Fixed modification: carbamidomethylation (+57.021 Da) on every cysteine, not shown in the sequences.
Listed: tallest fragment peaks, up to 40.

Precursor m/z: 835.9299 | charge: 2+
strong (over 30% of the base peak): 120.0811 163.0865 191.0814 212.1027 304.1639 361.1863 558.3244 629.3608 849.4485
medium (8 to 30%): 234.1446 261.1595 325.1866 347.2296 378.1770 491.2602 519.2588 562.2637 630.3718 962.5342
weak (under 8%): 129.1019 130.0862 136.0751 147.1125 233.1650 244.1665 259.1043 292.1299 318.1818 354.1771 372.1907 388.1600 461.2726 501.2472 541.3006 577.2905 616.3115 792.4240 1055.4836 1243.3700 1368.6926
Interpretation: [+43.0058]-FLGSGGFIGYAPNLSK
Probability: 99%
Modified residues: carbamylation on the N-terminus | Monoisotopic mass: 1669.8464 Da | Precursor mass error: -0.7 ppm | Backbone bonds with an ion: 13 of 15 | Observed mass: 1669.845 Da | Residues whose order the peaks leave open: S4-G6
Annotation:
558.3244: y5
191.0814: b1
163.0865: a1
849.4485: y8
120.0811: imm F
629.3608: y6
212.1027: int(PN)
304.1639: b2
361.1863: b3
325.1866: int(PNL)
962.5342: y9
234.1446: y2
562.2637: b6
261.1595: int(FI)
347.2296: y3
233.1650: int(FI-CO)
461.2726: y4
147.1125: y1
136.0751: imm Y
130.0862: y1-NH3
129.1019: y1-H2O
541.3006: y5-NH3
792.4240: y7
292.1299: int(GYA)
318.1818: int(GFI)
259.1043: int(GSGG)

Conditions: In terms of species, the sample is from Homo sapiens. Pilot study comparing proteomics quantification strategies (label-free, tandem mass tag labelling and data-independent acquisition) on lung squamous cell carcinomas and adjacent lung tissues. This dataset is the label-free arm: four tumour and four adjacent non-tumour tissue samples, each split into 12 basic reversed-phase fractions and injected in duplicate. Experimental condition: material: lung tissue; clinical group: lung squamous cell carcinoma tumor; method: label-free LC-MS/MS, Q Exactive, basic reversed-phase fractionation; fraction: bRPLC fraction 06. The sample was digested using trypsin. Fragment ions were generated by HCD.